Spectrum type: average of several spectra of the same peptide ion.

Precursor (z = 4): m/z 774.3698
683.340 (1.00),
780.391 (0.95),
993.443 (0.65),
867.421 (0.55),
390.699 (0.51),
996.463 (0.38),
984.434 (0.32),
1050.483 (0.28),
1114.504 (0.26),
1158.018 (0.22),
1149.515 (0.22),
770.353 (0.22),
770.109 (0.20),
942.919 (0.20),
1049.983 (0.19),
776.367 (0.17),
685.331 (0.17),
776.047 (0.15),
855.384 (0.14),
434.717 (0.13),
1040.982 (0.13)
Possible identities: {"STIHSNSQVGTIFHEMDTIESPPTYFR": "fairly high"}
Modifications: none; Theoretical neutral mass: 3093.4502 Da; Matched intensity: 91%; Bond coverage: 7 of 26; Order not shown by the fragments: S1-Q8, V9-D17, P23-R27
Labelled peaks: 683.34 [y5], 780.39 [y6], 390.70 [y6^2+], 867.42 [y7], 996.46 [y8], 855.38 [b8], 942.92 [b17^2+], 993.44 [b18^2+], 1049.98 [b19^2+], 1114.50 [b20^2+], 1158.02 [b21^2+], 984.43 [b18-18^2+], 1040.98 [b19-18^2+], 1149.52 [b21-17^2+], 770.11 [parent-17^4+], 770.35 [parent-17^4+ isotope], 1050.48 [b19^2+ isotope]

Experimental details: Sample from Zea mays. Fragmentation method: CID.